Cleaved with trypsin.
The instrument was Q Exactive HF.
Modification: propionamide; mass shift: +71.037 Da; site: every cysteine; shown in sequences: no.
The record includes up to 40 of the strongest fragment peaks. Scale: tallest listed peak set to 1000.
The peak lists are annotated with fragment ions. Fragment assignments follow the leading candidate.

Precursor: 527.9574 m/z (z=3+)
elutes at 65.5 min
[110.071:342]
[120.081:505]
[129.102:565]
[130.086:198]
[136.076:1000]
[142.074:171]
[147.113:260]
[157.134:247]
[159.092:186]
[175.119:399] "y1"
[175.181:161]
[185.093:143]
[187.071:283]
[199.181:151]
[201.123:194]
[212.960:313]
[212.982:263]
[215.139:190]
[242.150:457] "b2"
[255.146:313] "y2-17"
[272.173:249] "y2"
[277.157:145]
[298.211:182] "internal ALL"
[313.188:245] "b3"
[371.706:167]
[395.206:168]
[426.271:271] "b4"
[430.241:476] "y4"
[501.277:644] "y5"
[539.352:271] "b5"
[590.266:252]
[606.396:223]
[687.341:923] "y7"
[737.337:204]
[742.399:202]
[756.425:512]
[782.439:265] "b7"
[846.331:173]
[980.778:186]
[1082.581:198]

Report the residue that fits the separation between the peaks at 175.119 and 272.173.
gap=97.054; residue=proline (P); residue mass=97.053

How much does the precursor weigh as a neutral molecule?
Evaluating 3 × (m/z − 1.00728) gives 1580.850 Da.

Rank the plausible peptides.
LQALLQDLGEAASPR 0.99